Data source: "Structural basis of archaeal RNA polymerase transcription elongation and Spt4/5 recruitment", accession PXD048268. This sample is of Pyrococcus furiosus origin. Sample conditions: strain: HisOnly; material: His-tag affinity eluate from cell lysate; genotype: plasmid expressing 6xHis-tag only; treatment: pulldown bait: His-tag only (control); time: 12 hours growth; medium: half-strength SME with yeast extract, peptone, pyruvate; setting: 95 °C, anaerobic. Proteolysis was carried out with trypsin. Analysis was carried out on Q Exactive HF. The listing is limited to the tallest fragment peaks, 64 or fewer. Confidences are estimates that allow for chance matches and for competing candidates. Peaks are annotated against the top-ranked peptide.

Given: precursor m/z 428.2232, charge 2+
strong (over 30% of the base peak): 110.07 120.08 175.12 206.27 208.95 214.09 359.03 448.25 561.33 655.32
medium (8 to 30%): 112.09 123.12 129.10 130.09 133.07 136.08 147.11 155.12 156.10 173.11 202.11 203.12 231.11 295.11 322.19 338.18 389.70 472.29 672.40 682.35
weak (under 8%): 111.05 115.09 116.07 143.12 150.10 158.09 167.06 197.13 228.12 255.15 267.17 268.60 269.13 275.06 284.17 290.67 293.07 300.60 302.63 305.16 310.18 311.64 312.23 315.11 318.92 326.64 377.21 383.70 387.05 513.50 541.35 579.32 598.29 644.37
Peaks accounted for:
mz,ion
175.12,y1
377.21,y3
448.25,y4
561.33,y5
295.11,b2
158.09,y1-NH3
644.37,y6-CH4SO
231.11,b2-CH4SO
112.09,imm R-NH3
120.08,imm F
Proposed sequence: FM(ox)IATTR (98%)
Mods: oxidation on M2; Monoisotopic mass: 854.4320 Da; Precursor mass error: -0.2 ppm; Explained intensity: 30%; Species: Pyrococcus furiosus